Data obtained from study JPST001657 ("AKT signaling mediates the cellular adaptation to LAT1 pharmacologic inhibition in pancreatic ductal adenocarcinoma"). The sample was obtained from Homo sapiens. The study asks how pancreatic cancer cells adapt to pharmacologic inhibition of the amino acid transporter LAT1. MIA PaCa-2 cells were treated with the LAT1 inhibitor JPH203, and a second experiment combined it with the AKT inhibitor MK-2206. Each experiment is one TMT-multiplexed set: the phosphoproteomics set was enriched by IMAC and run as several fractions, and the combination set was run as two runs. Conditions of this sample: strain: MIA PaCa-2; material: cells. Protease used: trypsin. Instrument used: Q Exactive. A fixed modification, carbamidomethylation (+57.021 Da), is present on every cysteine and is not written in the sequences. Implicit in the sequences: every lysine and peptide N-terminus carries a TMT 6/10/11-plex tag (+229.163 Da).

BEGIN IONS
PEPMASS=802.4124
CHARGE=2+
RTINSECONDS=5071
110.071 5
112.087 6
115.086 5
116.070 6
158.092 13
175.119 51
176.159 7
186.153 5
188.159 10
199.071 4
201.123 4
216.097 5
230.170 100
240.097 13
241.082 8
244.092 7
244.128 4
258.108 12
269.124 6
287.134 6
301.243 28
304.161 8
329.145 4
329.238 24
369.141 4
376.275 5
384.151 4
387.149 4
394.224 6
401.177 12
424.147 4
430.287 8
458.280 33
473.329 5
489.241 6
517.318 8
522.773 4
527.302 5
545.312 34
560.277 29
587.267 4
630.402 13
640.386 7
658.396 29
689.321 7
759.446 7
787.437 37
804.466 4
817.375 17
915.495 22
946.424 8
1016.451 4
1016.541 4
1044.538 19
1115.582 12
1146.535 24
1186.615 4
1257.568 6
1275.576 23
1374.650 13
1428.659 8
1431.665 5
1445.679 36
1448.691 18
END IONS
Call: VESLEQEAANER
Posterior probability: 99%
Elemental formula: C63[13C]4H111N18[15N]O26; Theoretical neutral mass: 1602.8052 Da; Mass error: +3.1 ppm; Matched intensity: 79%; Cleavages seen: 11 of 11; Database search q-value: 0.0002; From protein: Amyloid-beta precursor protein (APP, P05067); Neutral mass: 1602.810 Da; Residues the ladder does not order: none
Peak annotations: 112.087 (Imm-R-NH3); 158.092 (y1-NH3); 175.119 (y1); 201.123 (internal-SL); 216.097 (internal-NE-CO); 230.170 (tag ion); 240.097 (internal-EQ-H2O); 244.092 (internal-NE); 258.108 (internal-EQ); 287.134 (y2-NH3); 301.243 (a1); 304.161 (y2); 329.145 (internal-QEA); 329.238 (b1); 369.141 (internal-EQE-H2O); 387.149 (internal-EQE); 401.177 (y3-NH3); 430.287 (a2); 458.280 (b2); 489.241 (y4); 517.318 (a3); 527.302 (b3-H2O); 545.312 (b3); 560.277 (y5); 630.402 (a4); 640.386 (b4-H2O); 658.396 (b4); 689.321 (y6); 759.446 (a5); 787.437 (b5); 817.375 (y7); 915.495 (b6); 946.424 (y8); 1016.541 (a7); 1044.538 (b7); 1115.582 (b8); 1146.535 (y10); 1186.615 (b9); 1257.568 (y11-H2O); 1275.576 (y11)